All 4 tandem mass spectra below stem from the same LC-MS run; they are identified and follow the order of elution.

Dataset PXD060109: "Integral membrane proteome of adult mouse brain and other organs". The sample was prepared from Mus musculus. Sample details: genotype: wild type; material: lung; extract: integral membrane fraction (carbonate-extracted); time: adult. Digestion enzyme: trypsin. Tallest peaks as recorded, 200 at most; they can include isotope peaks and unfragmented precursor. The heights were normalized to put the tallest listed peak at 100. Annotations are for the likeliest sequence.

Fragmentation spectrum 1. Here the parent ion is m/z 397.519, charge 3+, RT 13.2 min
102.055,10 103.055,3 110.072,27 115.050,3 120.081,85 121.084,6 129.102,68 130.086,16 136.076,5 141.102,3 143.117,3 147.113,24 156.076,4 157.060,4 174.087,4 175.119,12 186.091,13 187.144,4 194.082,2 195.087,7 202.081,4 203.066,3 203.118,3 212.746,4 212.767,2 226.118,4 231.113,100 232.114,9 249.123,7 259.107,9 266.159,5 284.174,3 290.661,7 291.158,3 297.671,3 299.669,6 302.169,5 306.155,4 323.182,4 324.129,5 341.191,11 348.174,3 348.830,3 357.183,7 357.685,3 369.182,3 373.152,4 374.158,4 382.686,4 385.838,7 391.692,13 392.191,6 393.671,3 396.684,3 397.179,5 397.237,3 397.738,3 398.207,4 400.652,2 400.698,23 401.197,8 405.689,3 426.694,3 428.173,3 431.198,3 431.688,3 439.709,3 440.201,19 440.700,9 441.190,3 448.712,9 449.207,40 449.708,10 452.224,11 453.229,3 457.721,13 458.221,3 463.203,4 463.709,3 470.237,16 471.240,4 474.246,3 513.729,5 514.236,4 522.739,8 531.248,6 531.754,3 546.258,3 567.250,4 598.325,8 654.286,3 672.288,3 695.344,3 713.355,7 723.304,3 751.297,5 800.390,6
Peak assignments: 147.113 = y(1) | 284.174 = y(2) | 341.191 = y(3) | 470.237 = y(4) | 598.325 = y(5) | 299.669 = y(5)++ | 713.355 = y(6) | 357.183 = y(6)++ | 800.390 = y(7) | 400.698 = y(7)++ | 457.721 = y(8)++ | 531.248 = y(9)++ | 129.102 = y(1)-H2O | 130.086 = y(1)-NH3 | 266.159 = y(2)-H2O | 323.182 = y(3)-H2O | 452.224 = y(4)-H2O | 290.661 = y(5)-H2O++ | 291.158 = y(5)-NH3++ | 695.344 = y(6)-H2O | 348.174 = y(6)-H2O++ | 391.692 = y(7)-H2O++ | 448.712 = y(8)-H2O++ | 449.207 = y(8)-NH3++ | 522.739 = y(9)-NH3++ | 259.107 = b(2)-H2O | 373.152 = b(3)-H2O | 102.055 = a(1) | 249.123 = a(2) | 174.087 = int. NS-CO | 195.087 = int. GH | 202.081 = int. NS | 203.066 = int. SD | 324.129 = int. EGH | 110.072 = H immonium | 120.081 = F immonium | 121.084 = F immonium iso1 | 357.685 = y(6)++ iso1 | 392.191 = y(7)-H2O++ iso1 | 401.197 = y(7)++ iso1 | 449.708 = y(8)-NH3++ iso1 | 453.229 = y(4)-H2O iso1 | 458.221 = y(8)++ iso1 | 471.240 = y(4) iso1 | 531.754 = y(9)++ iso1
Proposed sequence: EFNSDKEGHK 99%
Modifications: none; Share of listed intensity explained: 62%; Neutral mass: 1189.535 Da

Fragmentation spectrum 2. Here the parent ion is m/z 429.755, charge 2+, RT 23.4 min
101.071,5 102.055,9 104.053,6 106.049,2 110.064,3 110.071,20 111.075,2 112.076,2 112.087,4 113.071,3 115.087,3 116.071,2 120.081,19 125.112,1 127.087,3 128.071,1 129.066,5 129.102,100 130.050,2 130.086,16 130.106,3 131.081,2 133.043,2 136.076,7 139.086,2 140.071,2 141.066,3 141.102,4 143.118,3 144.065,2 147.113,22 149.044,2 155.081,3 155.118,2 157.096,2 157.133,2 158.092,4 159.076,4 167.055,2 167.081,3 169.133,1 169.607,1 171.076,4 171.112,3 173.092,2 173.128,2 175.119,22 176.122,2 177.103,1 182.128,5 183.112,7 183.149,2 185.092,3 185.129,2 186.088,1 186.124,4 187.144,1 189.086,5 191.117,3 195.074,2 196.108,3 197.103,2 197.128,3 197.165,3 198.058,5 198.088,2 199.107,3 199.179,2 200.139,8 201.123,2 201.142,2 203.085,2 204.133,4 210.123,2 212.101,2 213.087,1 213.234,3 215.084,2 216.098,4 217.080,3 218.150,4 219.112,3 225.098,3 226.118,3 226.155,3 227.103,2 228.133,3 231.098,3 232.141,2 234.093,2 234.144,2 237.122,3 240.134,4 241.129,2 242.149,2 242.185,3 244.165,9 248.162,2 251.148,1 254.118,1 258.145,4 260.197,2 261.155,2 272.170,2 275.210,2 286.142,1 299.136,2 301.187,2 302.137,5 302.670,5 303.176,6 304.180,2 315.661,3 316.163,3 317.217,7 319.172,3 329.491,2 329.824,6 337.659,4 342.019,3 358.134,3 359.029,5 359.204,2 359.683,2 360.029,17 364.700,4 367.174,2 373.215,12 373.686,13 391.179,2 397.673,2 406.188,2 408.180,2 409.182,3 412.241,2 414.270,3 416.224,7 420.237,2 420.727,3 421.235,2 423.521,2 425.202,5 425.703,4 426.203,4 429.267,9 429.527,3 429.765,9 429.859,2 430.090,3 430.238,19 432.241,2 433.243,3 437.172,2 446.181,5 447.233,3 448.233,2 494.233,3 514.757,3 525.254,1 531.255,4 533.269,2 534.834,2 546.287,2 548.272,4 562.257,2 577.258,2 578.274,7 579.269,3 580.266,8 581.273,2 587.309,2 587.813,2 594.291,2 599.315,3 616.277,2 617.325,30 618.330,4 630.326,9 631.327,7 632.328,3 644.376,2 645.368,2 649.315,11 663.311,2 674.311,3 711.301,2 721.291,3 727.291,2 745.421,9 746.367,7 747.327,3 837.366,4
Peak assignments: 147.113 = y(1) | 260.197 = y(2) | 317.217 = y(3) | 432.241 = y(4) | 546.287 = y(5) | 617.325 = y(6) | 745.421 = y(7) | 373.215 = y(7)++ | 242.185 = b(2) | 599.315 = b(6) | 129.102 = y(1)-H2O | 130.086 = y(1)-NH3 | 364.700 = y(7)-NH3++ | 130.106 = y(1)-H2O iso1 | 618.330 = y(6) iso1
Proposed sequence: LKANDGLK 95%
Modifications: none; Share of listed intensity explained: 25%; Neutral mass: 857.495 Da

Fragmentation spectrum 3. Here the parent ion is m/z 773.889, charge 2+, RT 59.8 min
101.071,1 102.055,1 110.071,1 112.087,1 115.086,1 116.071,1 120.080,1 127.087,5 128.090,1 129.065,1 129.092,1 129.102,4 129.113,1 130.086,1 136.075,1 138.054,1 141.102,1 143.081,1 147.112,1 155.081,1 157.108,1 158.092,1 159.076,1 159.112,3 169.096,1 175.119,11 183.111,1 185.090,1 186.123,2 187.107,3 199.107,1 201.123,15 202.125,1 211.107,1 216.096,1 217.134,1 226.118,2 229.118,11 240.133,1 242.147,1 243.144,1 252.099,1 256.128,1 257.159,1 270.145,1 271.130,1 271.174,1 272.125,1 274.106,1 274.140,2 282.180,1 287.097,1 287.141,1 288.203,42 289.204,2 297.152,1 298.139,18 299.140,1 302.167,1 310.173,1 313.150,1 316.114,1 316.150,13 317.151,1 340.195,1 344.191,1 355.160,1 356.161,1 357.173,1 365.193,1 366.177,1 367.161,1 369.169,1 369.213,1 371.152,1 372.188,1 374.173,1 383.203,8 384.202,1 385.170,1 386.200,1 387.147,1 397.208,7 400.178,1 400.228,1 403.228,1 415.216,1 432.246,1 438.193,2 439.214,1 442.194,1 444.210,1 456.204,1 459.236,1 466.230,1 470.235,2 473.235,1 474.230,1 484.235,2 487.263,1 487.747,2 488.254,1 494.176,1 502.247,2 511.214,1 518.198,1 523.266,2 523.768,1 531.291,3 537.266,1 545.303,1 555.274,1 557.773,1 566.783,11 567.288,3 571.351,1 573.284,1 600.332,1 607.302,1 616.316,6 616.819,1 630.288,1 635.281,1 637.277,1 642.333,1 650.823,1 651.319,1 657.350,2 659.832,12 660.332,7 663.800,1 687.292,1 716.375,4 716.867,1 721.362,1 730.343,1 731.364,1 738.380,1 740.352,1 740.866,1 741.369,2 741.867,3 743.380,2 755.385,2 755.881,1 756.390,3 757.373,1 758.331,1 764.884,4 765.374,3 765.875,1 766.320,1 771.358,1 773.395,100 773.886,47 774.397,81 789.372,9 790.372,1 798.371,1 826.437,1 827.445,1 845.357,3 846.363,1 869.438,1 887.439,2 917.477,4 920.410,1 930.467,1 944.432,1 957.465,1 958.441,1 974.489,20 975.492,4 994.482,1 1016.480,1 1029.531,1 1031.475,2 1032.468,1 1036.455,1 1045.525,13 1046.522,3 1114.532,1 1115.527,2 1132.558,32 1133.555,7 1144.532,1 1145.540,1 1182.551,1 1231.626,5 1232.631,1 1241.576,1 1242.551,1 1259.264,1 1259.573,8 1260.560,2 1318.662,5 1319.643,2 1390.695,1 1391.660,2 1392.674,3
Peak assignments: 175.119 = y(1) | 288.203 = y(2) | 403.228 = y(3) | 531.291 = y(4) | 789.372 = y(6) | 459.236 = y(7)++ | 974.489 = y(8) | 487.747 = y(8)++ | 1045.525 = y(9) | 523.266 = y(9)++ | 1132.558 = y(10) | 566.783 = y(10)++ | 1231.626 = y(11) | 616.316 = y(11)++ | 1318.662 = y(12) | 659.832 = y(12)++ | 716.375 = y(13)++ | 229.118 = b(2) | 316.150 = b(3) | 415.216 = b(4) | 502.247 = b(5) | 573.284 = b(6) | 887.439 = b(9) | 1016.480 = b(10) | 1259.573 = b(12) | 630.288 = b(12)++ | 157.108 = y(1)-H2O | 158.092 = y(1)-NH3 | 271.174 = y(2)-NH3 | 386.200 = y(3)-NH3 | 771.358 = y(6)-H2O | 957.465 = y(8)-NH3 | 1115.527 = y(10)-NH3 | 557.773 = y(10)-H2O++ | 650.823 = y(12)-H2O++ | 211.107 = b(2)-H2O | 298.139 = b(3)-H2O | 397.208 = b(4)-H2O | 484.235 = b(5)-H2O | 555.274 = b(6)-H2O | 741.369 = b(8)-NH3 | 869.438 = b(9)-H2O | 1242.551 = b(12)-NH3 | 201.123 = a(2) | 764.884 = prec-H2O++ | 765.374 = prec-NH3++ | 773.886 = prec++ | 129.065 = int. AG | 159.076 = int. SA | 159.112 = int. SV-CO | 169.096 = int. SV-H2O | 186.123 = int. GK | 187.107 = int. SV | 216.096 = int. SAG | 256.128 = int. SVS-H2O | 257.159 = int. AGK | 274.140 = int. SVS | 344.191 = int. SAGK | 357.173 = int. QDI | 444.210 = int. GKEE | 101.071 = Q immonium | 102.055 = E immonium | 112.087 = R-NH3 immonium | 129.113 = R immonium | 202.125 = a(2) iso1 | 289.204 = y(2) iso1 | 299.140 = b(3)-H2O iso1 | 317.151 = b(3) iso1 | 488.254 = y(8)++ iso1 | 523.768 = y(9)++ iso1 | 567.288 = y(10)++ iso1 | 616.819 = y(11)++ iso1 | 651.319 = y(12)-H2O++ iso1 | 660.332 = y(12)++ iso1 | 765.875 = prec-NH3++ iso1 | 790.372 = y(6) iso1 | 975.492 = y(8) iso1 | 1046.522 = y(9) iso1 | 1133.555 = y(10) iso1 | 1232.631 = y(11) iso1
Proposed sequence: DLSVSAGKEEQDIR 99%
Modifications: none; Share of listed intensity explained: 55%; Neutral mass: 1545.763 Da

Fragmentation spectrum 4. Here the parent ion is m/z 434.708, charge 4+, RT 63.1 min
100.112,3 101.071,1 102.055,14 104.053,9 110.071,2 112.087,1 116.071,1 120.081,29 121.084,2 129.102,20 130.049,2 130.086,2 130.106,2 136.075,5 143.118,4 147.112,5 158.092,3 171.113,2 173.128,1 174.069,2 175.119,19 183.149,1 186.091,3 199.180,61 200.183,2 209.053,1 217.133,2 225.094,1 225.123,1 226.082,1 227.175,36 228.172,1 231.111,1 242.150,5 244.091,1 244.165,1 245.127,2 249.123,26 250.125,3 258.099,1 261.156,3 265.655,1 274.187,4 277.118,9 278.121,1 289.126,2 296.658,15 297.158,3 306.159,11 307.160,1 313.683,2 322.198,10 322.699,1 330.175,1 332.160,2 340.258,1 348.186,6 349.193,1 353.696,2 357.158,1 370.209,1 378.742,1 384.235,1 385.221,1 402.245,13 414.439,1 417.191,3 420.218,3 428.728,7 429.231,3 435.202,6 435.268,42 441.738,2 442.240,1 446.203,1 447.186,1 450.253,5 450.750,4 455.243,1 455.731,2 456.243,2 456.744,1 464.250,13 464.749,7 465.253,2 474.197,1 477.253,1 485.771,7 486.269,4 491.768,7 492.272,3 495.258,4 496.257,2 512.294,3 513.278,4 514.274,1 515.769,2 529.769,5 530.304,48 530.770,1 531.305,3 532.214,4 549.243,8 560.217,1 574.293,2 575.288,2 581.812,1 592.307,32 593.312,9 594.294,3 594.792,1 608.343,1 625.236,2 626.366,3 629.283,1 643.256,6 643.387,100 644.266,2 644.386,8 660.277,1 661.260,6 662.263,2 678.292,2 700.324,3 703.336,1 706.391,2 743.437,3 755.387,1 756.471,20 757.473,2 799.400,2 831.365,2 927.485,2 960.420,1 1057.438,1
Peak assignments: 175.119 = y(1) | 306.159 = y(2) | 549.243 = y(4) | 678.292 = y(5) | 228.172 = b(2) | 428.728 = b(7)++ | 927.485 = b(8) | 464.250 = b(8)++ | 529.769 = b(9)++ | 594.294 = b(10)++ | 158.092 = y(1)-NH3 | 417.191 = y(3)-H2O | 532.214 = y(4)-NH3 | 660.277 = y(5)-H2O | 661.260 = y(5)-NH3 | 420.218 = b(7)-NH3++ | 455.243 = b(8)-H2O++ | 455.731 = b(8)-NH3++ | 102.055 = E immonium | 104.053 = M immonium | 112.087 = R-NH3 immonium | 307.160 = y(2) iso1 | 429.231 = b(7)++ iso1 | 464.749 = b(8)++ iso1 | 465.253 = b(8)++ iso2 | 594.792 = b(10)++ iso1 | 662.263 = y(5)-NH3 iso1
Proposed sequence: KVEEVRDAMENEMR 99%
Modifications: none; Share of listed intensity explained: 17%; Neutral mass: 1734.803 Da